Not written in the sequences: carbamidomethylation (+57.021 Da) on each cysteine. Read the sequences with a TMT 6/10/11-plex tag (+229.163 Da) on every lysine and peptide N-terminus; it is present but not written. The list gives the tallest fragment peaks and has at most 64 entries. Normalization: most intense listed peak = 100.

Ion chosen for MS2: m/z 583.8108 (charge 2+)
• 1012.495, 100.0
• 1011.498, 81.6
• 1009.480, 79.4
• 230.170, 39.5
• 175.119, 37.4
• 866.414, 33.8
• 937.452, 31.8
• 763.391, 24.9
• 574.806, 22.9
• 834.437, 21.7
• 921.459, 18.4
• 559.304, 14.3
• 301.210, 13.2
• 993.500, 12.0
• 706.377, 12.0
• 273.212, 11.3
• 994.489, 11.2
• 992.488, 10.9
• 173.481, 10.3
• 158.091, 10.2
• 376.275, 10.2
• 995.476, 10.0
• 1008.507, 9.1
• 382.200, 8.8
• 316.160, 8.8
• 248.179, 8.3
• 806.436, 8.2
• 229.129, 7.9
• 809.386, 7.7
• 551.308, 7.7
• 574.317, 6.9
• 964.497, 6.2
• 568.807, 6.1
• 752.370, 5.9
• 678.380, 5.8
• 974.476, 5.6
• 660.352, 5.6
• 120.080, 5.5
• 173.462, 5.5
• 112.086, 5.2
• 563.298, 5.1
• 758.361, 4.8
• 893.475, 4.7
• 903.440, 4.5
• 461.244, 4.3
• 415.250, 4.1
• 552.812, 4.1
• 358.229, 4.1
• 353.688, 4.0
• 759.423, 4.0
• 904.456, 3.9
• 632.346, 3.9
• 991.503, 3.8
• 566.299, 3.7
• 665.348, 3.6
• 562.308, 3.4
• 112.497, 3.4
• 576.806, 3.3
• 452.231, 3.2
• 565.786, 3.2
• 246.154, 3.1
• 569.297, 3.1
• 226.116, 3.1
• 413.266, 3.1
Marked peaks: y1 at 175.119; y2 at 246.154; y5 at 461.244; y7 at 665.348; y8 at 752.370; y9 at 809.386; y10 at 866.414; b1 at 301.210; b2 at 358.229; b3 at 415.250; b5 at 559.304; b6 at 706.377; b7 at 763.391; b8 at 834.437; b9 at 921.459; b10 at 992.488; y1-NH3 at 158.091; y2-NH3 at 229.129; y3-NH3 at 316.160; b9-H2O at 903.440; b10-H2O at 974.476; a1 at 273.212; a6 at 678.380; a8 at 806.436; prec-H2O²⁺ at 574.806; imm R-NH3 at 112.086; imm F at 120.080; whole tag at 230.170; b10 13C at 993.500
Interpretation: AGGSGFGASAR (confidence 99%)
Modifications: only the fixed ones; Monoisotopic mass: 1165.6043 Da; Cleavages seen: 10 of 10; Protein: ABC transporter domain-containing protein (CHLRE_01g029900v5, A0A2K3E6M2); Location: 1228-1238; Organism: Chlamydomonas reinhardtii; Measured neutral mass: 1165.607 Da; Order not fixed by the main ion series: none

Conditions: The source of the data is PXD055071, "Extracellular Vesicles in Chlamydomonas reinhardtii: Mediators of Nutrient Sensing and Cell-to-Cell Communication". The sample under study is from Chlamydomonas reinhardtii. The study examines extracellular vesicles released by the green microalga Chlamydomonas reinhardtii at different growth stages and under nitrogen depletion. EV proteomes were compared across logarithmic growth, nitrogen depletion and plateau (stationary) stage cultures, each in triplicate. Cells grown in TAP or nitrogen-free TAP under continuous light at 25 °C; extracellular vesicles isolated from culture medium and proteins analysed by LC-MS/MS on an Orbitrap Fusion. Recorded for this sample: material: extracellular vesicles from culture medium. Protease for the digest: trypsin. Measured on Orbitrap Fusion (HCD).